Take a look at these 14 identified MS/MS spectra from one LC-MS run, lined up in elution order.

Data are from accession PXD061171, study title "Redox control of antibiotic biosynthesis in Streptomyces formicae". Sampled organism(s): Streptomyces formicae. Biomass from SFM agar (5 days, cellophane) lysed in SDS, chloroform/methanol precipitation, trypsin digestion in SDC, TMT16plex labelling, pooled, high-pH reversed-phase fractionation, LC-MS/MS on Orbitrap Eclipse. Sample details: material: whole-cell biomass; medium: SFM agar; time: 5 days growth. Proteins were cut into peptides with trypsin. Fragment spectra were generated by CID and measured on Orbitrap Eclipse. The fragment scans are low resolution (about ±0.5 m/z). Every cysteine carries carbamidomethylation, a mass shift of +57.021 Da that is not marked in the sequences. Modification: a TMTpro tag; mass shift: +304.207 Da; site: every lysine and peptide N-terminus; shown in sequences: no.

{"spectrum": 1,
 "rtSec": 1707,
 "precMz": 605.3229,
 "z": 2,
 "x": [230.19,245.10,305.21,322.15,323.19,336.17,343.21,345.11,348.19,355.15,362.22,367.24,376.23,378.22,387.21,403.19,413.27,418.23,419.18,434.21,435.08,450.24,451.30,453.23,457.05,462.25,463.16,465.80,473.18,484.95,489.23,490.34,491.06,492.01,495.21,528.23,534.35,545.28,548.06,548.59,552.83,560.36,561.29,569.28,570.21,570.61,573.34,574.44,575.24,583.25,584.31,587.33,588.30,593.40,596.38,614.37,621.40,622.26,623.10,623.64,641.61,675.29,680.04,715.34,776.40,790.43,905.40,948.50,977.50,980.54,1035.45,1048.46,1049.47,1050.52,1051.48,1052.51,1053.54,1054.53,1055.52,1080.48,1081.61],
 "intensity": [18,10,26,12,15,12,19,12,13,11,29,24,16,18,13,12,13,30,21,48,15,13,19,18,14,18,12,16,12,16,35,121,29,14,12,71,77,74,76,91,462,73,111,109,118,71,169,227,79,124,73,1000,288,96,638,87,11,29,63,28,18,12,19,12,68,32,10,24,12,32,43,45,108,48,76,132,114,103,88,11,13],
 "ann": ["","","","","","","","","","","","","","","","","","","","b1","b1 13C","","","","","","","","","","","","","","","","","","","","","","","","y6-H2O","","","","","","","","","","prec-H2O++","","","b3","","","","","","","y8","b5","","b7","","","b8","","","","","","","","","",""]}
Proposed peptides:
1) ETSPASASR, almost certain
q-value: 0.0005; Protein match: Zinc-finger domain-containing protein (KY5_4052, A0A291QB94)

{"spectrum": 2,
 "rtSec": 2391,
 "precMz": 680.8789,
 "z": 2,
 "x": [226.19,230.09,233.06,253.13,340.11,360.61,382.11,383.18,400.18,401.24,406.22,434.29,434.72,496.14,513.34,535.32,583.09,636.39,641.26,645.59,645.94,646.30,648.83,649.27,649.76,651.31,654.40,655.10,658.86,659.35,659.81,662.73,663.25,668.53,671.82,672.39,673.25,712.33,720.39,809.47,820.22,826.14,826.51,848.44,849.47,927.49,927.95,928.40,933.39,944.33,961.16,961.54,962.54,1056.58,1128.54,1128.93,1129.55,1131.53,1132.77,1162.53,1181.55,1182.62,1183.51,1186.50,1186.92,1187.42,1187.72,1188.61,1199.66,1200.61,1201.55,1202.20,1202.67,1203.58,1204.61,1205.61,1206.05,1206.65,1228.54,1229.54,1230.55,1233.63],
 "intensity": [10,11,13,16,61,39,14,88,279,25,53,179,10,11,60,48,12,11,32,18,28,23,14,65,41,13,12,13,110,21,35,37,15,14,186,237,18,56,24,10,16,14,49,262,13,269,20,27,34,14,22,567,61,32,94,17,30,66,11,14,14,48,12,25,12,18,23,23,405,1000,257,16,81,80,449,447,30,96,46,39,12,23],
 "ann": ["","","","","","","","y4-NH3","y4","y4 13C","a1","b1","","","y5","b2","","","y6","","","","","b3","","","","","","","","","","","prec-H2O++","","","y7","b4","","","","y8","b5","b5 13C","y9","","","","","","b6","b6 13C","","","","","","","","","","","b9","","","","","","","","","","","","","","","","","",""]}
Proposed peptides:
1) ETNAQIPAGR, almost certain
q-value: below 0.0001; Protein match: Dehydrogenases with different specificities (Related to short-chain alcohol dehydrogenases) (KY5_0485c, A0A291Q1V3)

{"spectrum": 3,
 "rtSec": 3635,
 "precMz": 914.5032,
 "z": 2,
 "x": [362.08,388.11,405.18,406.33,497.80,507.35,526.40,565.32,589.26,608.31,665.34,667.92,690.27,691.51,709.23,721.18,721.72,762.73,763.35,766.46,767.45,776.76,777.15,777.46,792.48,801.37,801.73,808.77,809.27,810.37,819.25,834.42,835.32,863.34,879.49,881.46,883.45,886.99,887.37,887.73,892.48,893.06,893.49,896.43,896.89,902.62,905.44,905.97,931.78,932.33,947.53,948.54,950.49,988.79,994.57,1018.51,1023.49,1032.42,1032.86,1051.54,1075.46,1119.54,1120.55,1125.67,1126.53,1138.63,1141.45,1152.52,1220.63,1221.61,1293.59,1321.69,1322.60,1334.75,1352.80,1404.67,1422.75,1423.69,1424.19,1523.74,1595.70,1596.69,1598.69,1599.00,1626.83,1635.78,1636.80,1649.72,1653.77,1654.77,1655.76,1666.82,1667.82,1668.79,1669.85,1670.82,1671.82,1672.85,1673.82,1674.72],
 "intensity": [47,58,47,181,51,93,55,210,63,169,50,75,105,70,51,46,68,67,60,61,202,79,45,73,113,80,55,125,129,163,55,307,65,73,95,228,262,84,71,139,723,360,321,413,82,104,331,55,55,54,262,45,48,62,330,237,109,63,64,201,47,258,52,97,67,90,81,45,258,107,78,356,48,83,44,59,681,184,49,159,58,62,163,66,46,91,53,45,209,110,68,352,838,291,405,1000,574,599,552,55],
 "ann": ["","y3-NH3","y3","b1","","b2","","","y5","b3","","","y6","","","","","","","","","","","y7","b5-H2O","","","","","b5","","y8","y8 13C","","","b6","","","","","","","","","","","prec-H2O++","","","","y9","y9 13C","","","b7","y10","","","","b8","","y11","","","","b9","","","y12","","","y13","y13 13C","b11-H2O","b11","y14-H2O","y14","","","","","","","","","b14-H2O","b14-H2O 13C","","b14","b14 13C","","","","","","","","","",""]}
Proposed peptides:
1) TTTTTALGSTLATER, almost certain
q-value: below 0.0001

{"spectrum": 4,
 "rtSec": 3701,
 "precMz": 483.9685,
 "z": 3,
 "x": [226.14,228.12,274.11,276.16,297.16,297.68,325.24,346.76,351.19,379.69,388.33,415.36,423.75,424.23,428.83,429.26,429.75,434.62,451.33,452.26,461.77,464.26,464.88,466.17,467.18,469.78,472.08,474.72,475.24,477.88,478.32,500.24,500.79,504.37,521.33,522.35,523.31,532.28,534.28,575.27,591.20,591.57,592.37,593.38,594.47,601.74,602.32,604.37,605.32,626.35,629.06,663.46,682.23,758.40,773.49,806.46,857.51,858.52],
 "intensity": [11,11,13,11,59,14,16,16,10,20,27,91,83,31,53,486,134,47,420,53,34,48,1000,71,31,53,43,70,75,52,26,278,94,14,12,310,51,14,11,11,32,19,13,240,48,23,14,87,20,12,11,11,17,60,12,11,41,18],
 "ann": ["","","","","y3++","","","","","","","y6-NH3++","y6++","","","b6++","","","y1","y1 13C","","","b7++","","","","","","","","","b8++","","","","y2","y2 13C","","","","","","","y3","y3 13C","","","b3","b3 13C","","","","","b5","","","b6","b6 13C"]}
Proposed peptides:
1) GELPGVAAK, almost certain
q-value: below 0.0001; Protein match: D-alanyl-D-alanine carboxypeptidase (KY5_6636, A0A291QJL3)

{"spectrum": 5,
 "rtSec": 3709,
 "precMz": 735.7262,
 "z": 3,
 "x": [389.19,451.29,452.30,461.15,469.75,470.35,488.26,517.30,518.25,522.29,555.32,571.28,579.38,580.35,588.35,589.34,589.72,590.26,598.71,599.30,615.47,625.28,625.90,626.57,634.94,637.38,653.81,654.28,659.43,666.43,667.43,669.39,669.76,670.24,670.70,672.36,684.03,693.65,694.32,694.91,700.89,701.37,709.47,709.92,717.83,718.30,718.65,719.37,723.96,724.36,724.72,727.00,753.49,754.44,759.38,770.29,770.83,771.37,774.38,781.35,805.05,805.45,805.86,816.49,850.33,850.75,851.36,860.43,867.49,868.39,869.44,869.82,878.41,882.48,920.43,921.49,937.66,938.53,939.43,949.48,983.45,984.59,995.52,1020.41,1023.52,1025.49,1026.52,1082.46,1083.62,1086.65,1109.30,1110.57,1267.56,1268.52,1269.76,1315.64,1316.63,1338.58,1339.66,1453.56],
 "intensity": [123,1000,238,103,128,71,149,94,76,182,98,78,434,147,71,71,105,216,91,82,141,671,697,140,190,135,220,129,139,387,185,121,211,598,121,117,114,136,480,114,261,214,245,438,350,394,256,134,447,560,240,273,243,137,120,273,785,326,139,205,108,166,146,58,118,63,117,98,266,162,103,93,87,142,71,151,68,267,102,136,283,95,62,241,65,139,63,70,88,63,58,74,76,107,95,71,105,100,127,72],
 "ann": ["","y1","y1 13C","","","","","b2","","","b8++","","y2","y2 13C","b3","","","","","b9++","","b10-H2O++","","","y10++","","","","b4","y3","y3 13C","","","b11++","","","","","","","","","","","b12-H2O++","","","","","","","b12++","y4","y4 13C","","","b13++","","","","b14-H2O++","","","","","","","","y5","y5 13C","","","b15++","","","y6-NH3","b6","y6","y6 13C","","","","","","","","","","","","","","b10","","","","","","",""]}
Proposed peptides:
1) LVAADYGDSAANSSQK, almost certain
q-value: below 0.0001; Protein match: Putative secreted solute-binding protein (KY5_3679c, A0A291QB37)

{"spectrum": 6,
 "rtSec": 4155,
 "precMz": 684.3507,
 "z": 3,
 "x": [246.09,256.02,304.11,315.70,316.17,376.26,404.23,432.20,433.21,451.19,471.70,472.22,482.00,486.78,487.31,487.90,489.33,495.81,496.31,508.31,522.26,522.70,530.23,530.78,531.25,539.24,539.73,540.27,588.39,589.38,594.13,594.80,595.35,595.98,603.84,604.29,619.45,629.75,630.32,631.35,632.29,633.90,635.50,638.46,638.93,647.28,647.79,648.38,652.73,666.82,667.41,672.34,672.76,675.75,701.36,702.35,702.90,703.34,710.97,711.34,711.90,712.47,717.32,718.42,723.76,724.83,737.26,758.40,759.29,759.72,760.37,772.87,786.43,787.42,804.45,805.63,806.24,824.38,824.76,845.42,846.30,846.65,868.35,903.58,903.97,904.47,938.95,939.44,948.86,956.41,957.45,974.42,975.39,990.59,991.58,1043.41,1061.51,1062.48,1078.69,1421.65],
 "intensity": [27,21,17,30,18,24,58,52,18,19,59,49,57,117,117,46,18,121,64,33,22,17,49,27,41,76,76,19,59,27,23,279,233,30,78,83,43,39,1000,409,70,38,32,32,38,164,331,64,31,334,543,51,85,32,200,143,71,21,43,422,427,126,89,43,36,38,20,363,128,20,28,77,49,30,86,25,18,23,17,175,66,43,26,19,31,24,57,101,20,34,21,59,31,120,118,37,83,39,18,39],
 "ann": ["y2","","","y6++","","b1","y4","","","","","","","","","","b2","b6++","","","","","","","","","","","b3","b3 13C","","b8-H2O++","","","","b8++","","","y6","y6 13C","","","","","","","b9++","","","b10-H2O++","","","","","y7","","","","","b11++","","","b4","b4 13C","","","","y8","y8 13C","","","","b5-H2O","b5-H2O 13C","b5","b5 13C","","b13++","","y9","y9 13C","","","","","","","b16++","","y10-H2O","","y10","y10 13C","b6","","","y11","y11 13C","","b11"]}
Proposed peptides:
1) ALVESWSESGAPESAAR, almost certain
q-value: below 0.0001; Protein match: Phosphomannomutase (KY5_3193c, A0A291Q924)

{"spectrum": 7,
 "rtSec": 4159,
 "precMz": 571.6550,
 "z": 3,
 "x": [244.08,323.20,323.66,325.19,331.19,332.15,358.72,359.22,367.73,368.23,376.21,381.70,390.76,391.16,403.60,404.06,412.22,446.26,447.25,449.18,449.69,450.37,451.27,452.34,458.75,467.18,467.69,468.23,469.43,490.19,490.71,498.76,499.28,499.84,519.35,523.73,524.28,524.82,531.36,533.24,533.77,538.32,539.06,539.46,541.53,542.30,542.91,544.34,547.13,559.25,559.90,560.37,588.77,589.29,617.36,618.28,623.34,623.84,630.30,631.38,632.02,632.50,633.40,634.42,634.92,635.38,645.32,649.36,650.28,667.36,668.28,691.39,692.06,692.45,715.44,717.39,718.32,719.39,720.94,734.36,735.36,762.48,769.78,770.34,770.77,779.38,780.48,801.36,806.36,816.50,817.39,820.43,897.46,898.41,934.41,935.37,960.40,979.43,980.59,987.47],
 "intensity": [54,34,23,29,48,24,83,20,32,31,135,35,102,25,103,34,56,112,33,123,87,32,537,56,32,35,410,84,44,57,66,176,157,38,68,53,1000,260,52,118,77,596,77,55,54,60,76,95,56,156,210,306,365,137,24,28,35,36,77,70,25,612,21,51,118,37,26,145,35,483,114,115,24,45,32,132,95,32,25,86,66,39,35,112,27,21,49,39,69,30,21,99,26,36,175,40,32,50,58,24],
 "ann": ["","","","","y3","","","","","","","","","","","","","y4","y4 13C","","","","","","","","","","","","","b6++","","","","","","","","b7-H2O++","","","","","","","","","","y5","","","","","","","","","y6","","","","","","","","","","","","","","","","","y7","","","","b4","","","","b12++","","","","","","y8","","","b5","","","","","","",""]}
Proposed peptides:
1) TQTVYVSALDGVR, highly likely
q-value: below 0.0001; Protein match: Peptidase S8/S53 domain-containing protein (KY5_3092, A0A291Q8I4)

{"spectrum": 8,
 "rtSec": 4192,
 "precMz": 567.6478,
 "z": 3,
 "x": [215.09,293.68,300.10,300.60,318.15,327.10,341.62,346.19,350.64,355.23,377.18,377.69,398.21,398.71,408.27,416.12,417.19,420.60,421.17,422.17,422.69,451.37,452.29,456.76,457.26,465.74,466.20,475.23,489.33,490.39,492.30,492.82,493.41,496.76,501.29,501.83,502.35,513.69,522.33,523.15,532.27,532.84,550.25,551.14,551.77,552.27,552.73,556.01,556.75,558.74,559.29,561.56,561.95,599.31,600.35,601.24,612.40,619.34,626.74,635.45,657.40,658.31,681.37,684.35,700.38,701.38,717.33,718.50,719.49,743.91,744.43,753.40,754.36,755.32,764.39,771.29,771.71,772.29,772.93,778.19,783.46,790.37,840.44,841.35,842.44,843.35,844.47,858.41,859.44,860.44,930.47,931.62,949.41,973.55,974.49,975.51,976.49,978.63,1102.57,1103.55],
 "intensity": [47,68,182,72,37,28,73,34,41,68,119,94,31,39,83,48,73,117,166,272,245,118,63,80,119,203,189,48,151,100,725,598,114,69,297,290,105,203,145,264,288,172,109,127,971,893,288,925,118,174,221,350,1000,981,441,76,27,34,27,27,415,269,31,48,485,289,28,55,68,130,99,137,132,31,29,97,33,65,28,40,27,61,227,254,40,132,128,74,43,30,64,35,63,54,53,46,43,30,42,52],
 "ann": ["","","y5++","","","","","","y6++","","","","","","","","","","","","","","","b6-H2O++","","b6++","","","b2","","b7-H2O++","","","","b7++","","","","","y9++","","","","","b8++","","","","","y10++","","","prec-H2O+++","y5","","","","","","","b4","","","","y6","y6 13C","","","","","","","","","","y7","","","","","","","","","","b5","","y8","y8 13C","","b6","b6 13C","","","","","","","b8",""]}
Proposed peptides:
1) ALPAWSATPPTER, almost certain
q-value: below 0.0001; Protein match: Aldehyde dehydrogenase (KY5_1575c, A0A291Q520)

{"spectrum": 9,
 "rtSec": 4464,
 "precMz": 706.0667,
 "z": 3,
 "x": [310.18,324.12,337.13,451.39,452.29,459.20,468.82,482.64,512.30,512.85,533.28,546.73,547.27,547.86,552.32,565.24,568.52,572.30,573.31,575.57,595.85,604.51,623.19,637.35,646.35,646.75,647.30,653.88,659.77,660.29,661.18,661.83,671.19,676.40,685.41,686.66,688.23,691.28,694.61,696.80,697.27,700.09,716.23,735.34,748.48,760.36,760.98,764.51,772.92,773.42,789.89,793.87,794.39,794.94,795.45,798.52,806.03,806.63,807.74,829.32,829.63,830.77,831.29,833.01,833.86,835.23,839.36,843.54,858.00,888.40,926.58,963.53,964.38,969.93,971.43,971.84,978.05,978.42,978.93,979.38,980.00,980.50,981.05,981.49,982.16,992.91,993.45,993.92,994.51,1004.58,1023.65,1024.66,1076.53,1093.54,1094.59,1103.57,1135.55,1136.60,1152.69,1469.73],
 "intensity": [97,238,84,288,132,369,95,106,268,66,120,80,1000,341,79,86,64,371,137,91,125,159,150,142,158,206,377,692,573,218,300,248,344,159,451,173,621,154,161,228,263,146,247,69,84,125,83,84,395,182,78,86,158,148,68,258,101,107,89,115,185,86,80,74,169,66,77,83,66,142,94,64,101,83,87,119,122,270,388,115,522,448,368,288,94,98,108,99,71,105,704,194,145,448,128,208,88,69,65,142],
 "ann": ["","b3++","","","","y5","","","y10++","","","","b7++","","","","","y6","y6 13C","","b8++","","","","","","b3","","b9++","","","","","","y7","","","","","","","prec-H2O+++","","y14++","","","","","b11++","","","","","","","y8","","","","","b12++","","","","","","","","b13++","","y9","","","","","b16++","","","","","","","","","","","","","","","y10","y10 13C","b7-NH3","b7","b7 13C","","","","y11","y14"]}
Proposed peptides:
1) RGEPGYEPQLLIGGGLR, almost certain
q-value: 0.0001; Protein match: Copper homeostasis protein cutC homolog (KY5_3647c, A0A291QB36)

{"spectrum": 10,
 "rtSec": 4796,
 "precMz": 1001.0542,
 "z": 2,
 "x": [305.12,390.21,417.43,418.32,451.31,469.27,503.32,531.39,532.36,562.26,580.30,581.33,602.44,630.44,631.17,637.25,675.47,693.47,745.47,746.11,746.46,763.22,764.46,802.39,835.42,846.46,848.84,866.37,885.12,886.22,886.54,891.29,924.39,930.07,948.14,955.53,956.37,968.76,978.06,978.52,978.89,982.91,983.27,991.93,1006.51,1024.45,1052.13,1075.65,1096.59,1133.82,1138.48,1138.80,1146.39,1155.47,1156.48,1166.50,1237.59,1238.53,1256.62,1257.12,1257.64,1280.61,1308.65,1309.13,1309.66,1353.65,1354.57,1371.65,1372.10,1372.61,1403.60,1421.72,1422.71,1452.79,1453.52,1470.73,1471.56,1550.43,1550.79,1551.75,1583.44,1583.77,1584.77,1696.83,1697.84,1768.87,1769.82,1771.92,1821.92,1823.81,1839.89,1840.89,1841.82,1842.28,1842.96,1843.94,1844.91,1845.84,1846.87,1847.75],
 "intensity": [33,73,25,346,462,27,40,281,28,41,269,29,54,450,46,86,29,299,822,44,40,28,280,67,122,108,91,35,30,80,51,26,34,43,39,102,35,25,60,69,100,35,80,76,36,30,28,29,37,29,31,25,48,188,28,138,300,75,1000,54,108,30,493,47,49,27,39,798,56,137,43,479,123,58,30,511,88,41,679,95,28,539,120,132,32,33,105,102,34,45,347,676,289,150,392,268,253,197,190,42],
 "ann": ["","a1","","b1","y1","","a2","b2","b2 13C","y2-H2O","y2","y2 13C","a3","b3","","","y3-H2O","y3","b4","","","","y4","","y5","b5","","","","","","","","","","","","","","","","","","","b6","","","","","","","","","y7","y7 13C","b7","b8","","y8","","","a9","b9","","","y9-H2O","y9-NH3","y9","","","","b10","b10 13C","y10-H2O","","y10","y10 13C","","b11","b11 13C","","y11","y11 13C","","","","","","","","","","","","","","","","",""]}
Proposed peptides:
1) LLVDTCCAALEK, almost certain
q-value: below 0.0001; Protein match: Glutamine synthetase (KY5_2206, A0A291Q710)

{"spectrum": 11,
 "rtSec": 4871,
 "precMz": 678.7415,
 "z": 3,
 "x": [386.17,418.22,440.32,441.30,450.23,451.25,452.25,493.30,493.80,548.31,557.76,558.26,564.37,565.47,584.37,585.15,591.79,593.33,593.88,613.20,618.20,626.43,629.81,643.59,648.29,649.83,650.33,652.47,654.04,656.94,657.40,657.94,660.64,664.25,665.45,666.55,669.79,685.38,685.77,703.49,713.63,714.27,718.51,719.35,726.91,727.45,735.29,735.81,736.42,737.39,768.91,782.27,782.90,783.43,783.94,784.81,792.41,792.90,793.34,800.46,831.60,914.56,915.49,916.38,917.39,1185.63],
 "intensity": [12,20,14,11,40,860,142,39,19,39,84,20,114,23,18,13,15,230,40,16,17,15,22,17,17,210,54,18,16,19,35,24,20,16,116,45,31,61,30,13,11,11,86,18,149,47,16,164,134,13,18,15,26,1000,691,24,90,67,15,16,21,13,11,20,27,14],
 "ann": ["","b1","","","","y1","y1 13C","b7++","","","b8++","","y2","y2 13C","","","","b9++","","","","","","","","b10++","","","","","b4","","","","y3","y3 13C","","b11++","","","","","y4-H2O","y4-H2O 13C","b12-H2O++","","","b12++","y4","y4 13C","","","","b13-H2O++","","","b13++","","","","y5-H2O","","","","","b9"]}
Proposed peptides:
1) LPAAEQAEAIATIK, almost certain
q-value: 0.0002; Protein match: Aminopeptidase (KY5_1803c, A0A291Q4Z8)

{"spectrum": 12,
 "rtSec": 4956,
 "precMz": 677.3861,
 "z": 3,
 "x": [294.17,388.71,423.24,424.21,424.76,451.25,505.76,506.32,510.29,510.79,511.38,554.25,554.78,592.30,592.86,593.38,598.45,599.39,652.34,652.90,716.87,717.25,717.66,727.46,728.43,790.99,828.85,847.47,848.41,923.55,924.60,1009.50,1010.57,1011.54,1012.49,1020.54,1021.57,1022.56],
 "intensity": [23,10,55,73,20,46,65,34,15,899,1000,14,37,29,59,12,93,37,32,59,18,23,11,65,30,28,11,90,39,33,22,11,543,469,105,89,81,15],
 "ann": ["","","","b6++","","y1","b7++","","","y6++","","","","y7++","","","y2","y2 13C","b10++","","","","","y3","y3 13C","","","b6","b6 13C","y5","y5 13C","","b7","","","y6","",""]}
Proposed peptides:
1) VGSDIAYPPVEFK, almost certain
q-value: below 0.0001

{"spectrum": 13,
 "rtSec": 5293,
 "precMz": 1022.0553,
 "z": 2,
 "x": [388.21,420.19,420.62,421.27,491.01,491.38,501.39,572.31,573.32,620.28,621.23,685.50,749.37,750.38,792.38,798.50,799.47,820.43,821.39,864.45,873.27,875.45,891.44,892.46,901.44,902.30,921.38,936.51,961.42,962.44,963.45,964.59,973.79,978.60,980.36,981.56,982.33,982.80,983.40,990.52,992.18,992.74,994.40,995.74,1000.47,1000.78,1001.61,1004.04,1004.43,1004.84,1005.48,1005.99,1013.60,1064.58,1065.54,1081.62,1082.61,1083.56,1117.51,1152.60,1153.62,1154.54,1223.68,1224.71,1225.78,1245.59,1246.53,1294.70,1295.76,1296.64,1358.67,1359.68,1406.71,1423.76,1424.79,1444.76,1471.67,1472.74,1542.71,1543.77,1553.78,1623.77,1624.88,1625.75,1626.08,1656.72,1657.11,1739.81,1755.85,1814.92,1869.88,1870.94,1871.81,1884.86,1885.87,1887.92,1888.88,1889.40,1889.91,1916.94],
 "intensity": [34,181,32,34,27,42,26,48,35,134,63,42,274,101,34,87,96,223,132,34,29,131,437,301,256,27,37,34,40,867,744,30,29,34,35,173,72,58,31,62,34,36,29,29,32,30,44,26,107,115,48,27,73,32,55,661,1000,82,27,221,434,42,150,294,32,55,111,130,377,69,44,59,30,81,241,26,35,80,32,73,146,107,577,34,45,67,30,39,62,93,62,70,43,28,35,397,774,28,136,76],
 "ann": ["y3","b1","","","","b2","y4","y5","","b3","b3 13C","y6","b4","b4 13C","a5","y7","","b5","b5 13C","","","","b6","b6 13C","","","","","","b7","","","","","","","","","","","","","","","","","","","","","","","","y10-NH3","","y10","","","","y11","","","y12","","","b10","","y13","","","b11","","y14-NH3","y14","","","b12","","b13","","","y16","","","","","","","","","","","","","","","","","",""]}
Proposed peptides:
1) DAEEAAAPGELLAIVNR, almost certain
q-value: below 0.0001; Protein match: PKS ACP (KY5_6667c, A0A291QJR8)

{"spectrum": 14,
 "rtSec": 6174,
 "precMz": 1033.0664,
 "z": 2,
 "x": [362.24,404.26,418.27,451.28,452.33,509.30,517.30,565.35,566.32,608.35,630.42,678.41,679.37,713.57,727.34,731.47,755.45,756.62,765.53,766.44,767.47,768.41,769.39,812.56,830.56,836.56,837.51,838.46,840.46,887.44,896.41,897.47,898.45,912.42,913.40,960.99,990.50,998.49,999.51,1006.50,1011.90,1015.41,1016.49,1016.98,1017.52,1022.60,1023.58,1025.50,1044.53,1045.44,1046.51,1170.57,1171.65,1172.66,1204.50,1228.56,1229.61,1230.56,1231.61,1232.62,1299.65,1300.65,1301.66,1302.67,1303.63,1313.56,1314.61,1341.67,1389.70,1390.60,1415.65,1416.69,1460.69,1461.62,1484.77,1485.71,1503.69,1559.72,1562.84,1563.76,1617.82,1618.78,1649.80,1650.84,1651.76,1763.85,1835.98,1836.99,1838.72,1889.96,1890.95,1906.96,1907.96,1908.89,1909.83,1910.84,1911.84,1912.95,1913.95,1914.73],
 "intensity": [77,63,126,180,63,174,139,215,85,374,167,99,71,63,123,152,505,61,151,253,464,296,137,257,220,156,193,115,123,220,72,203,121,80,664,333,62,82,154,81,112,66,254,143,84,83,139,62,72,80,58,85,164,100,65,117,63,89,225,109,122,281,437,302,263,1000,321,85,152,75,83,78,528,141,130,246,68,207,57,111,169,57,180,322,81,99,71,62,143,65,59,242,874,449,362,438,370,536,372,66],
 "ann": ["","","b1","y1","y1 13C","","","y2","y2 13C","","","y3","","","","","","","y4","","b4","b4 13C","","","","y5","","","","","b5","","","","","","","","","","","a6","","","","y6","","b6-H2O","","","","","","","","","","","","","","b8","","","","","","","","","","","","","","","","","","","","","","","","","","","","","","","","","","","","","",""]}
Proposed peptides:
1) LSFDEFWASLNK, highly likely
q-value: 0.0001; Protein match: Putative calcium-binding protein (KY5_5614c, A0A291QGA5)